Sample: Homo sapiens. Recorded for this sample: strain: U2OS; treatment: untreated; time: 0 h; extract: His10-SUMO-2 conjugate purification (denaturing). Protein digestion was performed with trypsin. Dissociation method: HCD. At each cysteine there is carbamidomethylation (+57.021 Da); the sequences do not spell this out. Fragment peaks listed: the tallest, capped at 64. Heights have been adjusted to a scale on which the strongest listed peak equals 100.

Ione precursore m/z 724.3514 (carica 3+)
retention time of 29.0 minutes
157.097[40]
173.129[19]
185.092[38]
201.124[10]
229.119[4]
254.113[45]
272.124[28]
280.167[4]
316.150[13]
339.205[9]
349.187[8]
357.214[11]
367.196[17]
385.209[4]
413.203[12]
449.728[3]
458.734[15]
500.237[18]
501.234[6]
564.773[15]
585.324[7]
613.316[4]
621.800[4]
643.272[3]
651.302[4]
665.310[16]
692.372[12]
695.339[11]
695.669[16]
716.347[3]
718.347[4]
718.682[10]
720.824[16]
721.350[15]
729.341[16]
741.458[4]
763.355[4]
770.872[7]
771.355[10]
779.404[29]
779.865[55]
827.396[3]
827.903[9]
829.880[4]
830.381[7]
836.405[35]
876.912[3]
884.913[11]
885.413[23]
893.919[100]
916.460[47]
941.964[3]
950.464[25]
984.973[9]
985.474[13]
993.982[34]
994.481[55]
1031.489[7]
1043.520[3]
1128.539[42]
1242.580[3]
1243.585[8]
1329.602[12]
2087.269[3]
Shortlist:
1. SPSIDLTQSNPDHSSSRSQK (prob. 99%)
Modified residues: none | Elemental formula: C87H143N29O36 | Monoisotopic mass: 2170.0251 Da | Precursor mass error: +3.4 ppm | Matched intensity: 90% | Bonds covered: 14 of 19 | From protein: Structure-specific endonuclease subunit SLX4 (SLX4, Q8IY92) | Residues: 1121-1140 | Species: Homo sapiens | Order taken from the database: S15-K20
Marked peaks: [(157.097, "a2"), (173.129, "int. SI-28"), (185.092, "b2"), (201.124, "int. SI"), (229.119, "int. ID"), (254.113, "b3-18"), (272.124, "b3"), (316.150, "int. SID"), (357.214, "a4"), (367.196, "b4-18"), (385.209, "b4"), (413.203, "int. PSID"), (449.728, "y8-18(2+)"), (458.734, "y8(2+)"), (500.237, "b5"), (564.773, "y10(2+)"), (585.324, "a6"), (613.316, "b6"), (621.800, "y11(2+)"), (665.310, "y12(2+)"), (692.372, "y6"), (695.339, "y19(3+)"), (695.669, "y19(3+)+i"), (718.347, "precursor-18(3+)"), (718.682, "precursor-17(3+)"), (720.824, "y13-17(2+)"), (729.341, "y13(2+)"), (771.355, "y14-17(2+)"), (779.404, "y7"), (779.865, "y14(2+)"), (827.396, "y15-18(2+)"), (827.903, "y15-17(2+)"), (836.405, "y15(2+)"), (884.913, "y16-18(2+)"), (885.413, "y16-17(2+)"), (893.919, "y16(2+)"), (916.460, "y8"), (950.464, "y17(2+)"), (984.973, "y18-18(2+)"), (985.474, "y18-17(2+)"), (993.982, "y18(2+)"), (994.481, "y18(2+)+i"), (1031.489, "y9"), (1128.539, "y10"), (1242.580, "y11"), (1329.602, "y12")]